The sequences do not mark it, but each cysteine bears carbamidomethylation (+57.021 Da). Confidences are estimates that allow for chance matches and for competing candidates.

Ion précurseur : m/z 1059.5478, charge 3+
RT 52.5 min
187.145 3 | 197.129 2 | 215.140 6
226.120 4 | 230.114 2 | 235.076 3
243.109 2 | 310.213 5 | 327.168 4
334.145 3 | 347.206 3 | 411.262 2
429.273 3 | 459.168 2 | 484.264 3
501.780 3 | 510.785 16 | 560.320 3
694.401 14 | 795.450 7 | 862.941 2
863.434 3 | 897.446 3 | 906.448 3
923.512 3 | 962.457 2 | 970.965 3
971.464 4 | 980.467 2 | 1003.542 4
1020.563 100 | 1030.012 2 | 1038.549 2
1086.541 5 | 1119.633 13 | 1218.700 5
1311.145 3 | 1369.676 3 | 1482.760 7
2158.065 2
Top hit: LTITQFMNHPWINQSM[Oxidation]VVPQTPLHTAR (near certain, 99%)
Mods: oxidation on M16
Chemical formula: C142H222N40O39S2
Mass error: +4.9 ppm
Organism: Homo sapiens
Order not shown by the fragments: L1-T2, I3-T4, Q5-H9, P10-W11, N13-Q14, P22-L23, T25-R27
Matched peaks: 187.145 is a_2+, 197.129 is b_2-H2O+, 215.140 is b_2+, 226.120 is PQ internal, 230.114 is TQ internal, 235.076 is SM[Oxidation] internal, 243.109 is NQ internal, 310.213 is b_3-H2O+, 327.168 is PQT internal, 334.145 is SM[Oxidation]V internal, 347.206 is y_3+, 411.262 is b_4-H2O+, 429.273 is b_4+, 484.264 is y_4+, 501.780 is y_9-H2O++, 510.785 is y_9++, 560.320 is y_10++, 694.401 is y_6+, 795.450 is y_7+, 862.941 is b_14++, 897.446 is b_15-H2O++, 906.448 is b_15++, 923.512 is y_8+, 970.965 is b_16-H2O++, 971.464 is b_16-NH3++, 1003.542 is y_9-NH3+, 1020.563 is y_9+, 1086.541 is b_9+, 1119.633 is y_10+, 1218.700 is y_11+, 1369.676 is b_11+, 1482.760 is b_12+

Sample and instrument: Derived from Homo sapiens. Cleavage enzyme: trypsin. The fragmentation method was HCD.